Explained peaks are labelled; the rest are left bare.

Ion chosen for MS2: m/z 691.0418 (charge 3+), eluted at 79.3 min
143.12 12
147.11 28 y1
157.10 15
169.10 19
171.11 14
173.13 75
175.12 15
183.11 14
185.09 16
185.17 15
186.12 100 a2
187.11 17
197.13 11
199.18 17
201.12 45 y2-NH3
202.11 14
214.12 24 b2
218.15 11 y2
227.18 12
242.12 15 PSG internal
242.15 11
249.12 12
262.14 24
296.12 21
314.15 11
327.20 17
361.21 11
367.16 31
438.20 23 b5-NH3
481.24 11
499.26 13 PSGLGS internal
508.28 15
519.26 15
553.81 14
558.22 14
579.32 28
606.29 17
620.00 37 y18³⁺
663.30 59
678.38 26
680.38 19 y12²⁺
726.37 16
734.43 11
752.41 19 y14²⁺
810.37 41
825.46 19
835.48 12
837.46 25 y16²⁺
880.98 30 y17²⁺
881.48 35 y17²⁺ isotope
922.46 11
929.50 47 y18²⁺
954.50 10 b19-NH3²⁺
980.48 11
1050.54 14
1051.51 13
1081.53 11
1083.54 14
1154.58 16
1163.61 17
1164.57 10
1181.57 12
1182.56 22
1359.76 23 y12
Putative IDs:
  NVPSGLGSPVFDKLEAELAK (prob. 90%)
PTMs: none
Precursor error: +1.9 ppm
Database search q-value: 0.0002
Taxon: Ectocarpus siliculosus
Measured neutral mass: 2070.104 Da

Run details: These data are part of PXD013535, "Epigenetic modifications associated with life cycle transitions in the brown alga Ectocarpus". The specimen is from Ectocarpus siliculosus. Experimental condition: strain: Ec32; material: histones from isolated nuclei; extract: acid-extracted histones, SDS-PAGE gel band, protease digest. Peptides were generated by digestion with trypsin. The peptide ions were fragmented by HCD; the mass spectrometer was Q Exactive HF-X.